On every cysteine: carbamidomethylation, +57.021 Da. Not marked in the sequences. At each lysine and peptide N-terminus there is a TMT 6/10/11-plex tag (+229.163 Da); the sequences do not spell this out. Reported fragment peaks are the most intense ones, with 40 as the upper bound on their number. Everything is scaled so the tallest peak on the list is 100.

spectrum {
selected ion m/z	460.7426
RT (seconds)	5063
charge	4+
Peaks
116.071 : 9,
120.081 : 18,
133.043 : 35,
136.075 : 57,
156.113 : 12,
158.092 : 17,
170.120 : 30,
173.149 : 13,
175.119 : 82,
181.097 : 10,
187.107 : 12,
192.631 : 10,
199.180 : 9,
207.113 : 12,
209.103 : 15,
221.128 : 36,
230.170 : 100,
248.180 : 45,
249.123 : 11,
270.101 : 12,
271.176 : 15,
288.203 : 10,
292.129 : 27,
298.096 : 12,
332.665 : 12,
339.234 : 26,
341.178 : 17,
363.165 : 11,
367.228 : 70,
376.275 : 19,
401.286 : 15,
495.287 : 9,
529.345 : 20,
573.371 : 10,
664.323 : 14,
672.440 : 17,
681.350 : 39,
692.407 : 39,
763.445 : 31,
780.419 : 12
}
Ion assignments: 175.12: y1; 288.20: y2; 401.29: y3; 529.35: y4; 692.41: y5; 763.45: y6; 367.23: b1; 495.29: b2; 681.35: b4; 341.18: b4++; 780.42: b5; 158.09: y1-NH3; 271.18: y2-NH3; 192.63: y3-NH3++; 664.32: b4-NH3; 332.67: b4-NH3++; 339.23: a1; 209.10: int. HA; 270.10: int. CH-CO; 292.13: int. YQ; 298.10: int. CH; 363.17: int. AYQ; 133.04: imm. C(cam); 136.08: imm. Y; 230.17: cleaved tag
Ranked matches:
1) HQADVCHAYQILR | 99%
Modifications: only the fixed ones
Elemental formula: C77[13C]4H127N24[15N]O22S
Calculated monoisotopic mass: 1838.9413 Da
Share of listed intensity explained: 73%
Observed mass: 1838.941 Da

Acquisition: The peptides come from proteins digested with trypsin. The instrument in this experiment was Q Exactive; ions were fragmented by HCD.